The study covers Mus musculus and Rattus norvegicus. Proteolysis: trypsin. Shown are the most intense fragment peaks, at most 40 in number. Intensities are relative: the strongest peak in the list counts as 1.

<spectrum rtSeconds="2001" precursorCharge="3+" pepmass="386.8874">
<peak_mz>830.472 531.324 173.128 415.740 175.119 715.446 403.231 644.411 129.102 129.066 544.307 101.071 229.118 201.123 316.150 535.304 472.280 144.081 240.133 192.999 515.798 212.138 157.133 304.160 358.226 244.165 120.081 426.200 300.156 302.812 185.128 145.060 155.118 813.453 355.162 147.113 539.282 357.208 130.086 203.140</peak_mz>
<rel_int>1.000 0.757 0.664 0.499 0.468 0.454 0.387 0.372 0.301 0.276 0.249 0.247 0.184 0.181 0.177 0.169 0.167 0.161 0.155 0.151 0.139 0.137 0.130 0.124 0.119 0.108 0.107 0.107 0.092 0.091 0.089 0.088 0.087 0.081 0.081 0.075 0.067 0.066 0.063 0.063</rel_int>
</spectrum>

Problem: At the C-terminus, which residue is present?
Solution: R (arginine).

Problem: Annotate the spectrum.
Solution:
y1	175.119
y5	531.324
y6	644.411
y7	715.446
y7 2+	358.226
y8	830.472
y8 2+	415.740
y10 2+	515.798
y8-NH3	813.453
b4-H2O	426.200
a1	101.071
int. AI-CO	157.133
int. LS-CO	173.128
int. AI	185.128
int. LS	201.123
int. DAI	300.156
int. LSD	316.150

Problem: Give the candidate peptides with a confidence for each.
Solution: QLSDAISIVGR
Confidence: 90%
Could also be: AGSLDTLRGLR - 5%

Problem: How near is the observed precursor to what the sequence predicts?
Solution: The calculated m/z is 386.8874, so the error is -0.1 ppm.

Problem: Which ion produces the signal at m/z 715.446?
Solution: m/z 715.446: y7, the last 7 residues (AISIVGR), charge 1+.

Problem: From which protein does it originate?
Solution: Exportin-2 (Cse1l, A0ABK0L107, Rattus norvegicus), residues 110 to 120.

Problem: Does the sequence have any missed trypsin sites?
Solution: Missed cleavages: none.